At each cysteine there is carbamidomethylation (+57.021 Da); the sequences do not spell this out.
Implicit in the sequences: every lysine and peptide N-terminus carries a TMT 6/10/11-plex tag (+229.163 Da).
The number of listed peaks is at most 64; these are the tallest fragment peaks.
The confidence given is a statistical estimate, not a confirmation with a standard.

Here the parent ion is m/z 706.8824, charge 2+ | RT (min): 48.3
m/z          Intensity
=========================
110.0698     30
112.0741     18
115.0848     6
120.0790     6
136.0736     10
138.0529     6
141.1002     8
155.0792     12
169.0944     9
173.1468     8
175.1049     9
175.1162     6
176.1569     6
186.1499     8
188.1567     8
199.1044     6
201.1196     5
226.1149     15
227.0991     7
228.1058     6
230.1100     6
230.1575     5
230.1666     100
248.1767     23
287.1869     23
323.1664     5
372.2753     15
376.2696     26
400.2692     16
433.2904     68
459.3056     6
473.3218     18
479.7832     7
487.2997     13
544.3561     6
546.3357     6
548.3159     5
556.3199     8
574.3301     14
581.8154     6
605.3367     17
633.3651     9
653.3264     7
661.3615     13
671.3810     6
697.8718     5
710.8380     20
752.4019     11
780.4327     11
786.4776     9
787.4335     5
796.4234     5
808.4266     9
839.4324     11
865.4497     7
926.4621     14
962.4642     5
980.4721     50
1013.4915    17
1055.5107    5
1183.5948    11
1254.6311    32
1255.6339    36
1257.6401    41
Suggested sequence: GLSYSAGDGK, probability 0.55 / GLSSYAGGDK, probability 0.10 / GLSYSAGGDK, probability 0.10 / other, probability 0.25
Two adjacent residues could be the other way round.
Explained peaks, taking the likeliest candidate: immonium Y at 136.07 | tag ion at 230.17 | b1 at 287.19 | a2 at 372.28 | y1 at 376.27 | b2 at 400.27 | y2 at 433.29 | a3 at 459.31 | b3 at 487.30 | y3 at 548.32 | y4 at 605.34 | p-H2O++ at 697.87 | a6 at 780.43 | b6 at 808.43 | b7 at 865.45 | y7 at 926.46 | b8-H2O at 962.46 | b8 at 980.47 | y8 at 1013.49

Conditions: The origin of the sample is Mus musculus. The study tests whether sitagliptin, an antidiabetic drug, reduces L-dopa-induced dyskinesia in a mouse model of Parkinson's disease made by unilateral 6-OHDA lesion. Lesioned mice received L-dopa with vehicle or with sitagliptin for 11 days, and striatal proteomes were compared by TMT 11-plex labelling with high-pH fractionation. Conditions of this sample: run type: fraction series; material: striatum; mixed conditions: vehicle + L-dopa and sitagliptin + L-dopa; fraction: fraction 01. Cleavage enzyme: trypsin. Note that the data were acquired on Orbitrap Exploris 240 with HCD fragmentation.